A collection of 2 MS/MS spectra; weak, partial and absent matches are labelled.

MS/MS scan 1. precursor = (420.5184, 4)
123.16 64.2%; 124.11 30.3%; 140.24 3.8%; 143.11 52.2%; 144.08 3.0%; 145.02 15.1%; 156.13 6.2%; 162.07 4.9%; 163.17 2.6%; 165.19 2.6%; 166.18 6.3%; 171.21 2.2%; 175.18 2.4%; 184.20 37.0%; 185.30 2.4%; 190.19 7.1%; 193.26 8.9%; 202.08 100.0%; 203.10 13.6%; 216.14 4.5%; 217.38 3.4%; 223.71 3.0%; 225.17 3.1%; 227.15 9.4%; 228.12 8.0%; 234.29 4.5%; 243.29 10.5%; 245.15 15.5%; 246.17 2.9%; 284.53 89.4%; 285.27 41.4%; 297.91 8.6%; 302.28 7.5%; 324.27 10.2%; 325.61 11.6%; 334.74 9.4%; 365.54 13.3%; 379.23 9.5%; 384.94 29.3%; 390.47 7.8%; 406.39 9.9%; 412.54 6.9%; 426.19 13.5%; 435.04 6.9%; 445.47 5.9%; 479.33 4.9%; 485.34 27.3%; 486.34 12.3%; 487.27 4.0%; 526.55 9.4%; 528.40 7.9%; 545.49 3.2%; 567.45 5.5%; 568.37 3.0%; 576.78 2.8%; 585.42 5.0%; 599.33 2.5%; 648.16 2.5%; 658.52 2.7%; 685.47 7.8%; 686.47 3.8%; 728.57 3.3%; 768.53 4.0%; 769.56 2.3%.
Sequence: VRPMLLLSLGLLAGLL
Match probability: 0.30
Next best: none of these (0.70)
Peak assignments:
227.15 y2-H2O
245.15 y2
302.28 y3
599.33 y6

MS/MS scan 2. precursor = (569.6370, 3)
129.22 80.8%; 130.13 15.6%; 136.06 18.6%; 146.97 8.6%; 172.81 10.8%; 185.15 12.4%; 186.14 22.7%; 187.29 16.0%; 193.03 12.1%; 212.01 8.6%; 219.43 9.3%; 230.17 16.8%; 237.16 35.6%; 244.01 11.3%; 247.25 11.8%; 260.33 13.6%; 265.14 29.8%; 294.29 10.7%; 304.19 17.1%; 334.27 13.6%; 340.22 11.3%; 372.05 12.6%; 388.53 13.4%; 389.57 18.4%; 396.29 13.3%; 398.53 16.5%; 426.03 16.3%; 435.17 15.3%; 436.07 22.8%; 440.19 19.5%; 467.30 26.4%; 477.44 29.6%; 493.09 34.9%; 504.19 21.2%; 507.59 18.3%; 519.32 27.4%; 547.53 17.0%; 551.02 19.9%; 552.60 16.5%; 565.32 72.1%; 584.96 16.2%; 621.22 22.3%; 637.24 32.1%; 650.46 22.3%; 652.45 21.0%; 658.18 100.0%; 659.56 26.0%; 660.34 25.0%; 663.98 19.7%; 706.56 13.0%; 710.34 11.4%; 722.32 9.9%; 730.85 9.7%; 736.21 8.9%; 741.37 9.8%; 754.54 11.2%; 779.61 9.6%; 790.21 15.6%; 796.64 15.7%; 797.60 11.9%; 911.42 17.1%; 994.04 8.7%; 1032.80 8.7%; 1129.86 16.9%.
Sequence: GATYGKPVHHGVN[Deamidated]QLK
Match probability: 0.90
Next best: GATYGKPVHHGVNQ[Deamidated]LK (0.05)
The site of the modification is ambiguous.
Mass error: -0.5 ppm
Source protein: Large ribosomal subunit protein eL15 (RPL15, P61313)
Peak assignments, assuming the first:
129.22 b2 or y1-H2O
136.06 Y immonium
146.97 y1
212.01 b3-H2O
230.17 b3
260.33 y2
467.30 y8²⁺
565.32 y10²⁺
658.18 y12²⁺
659.56 y6
790.21 y14²⁺
911.42 b9

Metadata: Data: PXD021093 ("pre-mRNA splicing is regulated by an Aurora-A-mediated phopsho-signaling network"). Sample species: Homo sapiens. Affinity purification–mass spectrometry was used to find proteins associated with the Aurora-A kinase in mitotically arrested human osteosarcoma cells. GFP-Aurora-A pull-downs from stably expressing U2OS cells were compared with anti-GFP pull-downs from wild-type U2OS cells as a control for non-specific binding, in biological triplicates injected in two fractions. The proteins underwent trypsin digestion. Spectra were acquired on Orbitrap Fusion. Expect fragment mass errors of up to 0.5 m/z.